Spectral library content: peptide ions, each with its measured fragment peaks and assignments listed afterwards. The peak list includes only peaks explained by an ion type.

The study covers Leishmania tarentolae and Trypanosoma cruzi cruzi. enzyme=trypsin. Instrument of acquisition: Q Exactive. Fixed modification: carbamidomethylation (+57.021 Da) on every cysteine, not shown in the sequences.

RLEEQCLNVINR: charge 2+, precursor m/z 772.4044
(175.119 22) = y1+,
(272.135 7) = y2-NH3+,
(399.232 7) = b3+,
(408.685 8) = b6++,
(528.276 8) = b4+,
(763.397 10) = parent-H2O++,
(763.890 100) = parent-NH3++,
(1016.532 11) = y8+,
(1043.489 8) = b8+,
(1142.564 8) = b9+,
(1145.584 9) = y9+,
(1255.636 8) = b10+,
(1369.666 9) = b11+,
(1387.699 10) = y11+
Est. probability: 99%

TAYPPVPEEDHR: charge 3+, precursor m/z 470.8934
(110.072 2) = imm. H,
(136.076 100) = imm. Y,
(145.098 46) = a2+,
(167.118 2) = internal PP-CO,
(169.134 24) = internal PV-CO,
(173.093 26) = b2+,
(175.119 13) = y1+,
(195.113 7) = internal PP,
(197.129 12) = internal PV,
(199.108 4) = internal PE-CO,
(227.104 4) = internal PE,
(233.129 11) = internal YP-CO,
(261.124 6) = internal YP,
(294.182 17) = internal PPV,
(312.178 63) = y2+,
(336.156 5) = b3+,
(359.178 2) = y9+++,
(391.675 10) = y6++,
(427.204 3) = y3+,
(433.208 7) = b4+,
(502.264 2) = a5+,
(530.264 6) = b5+,
(538.264 10) = y9++,
(556.249 5) = y4+,
(782.345 43) = y6+,
(881.418 4) = y7+,
(978.466 17) = y8+
Est. probability: 99%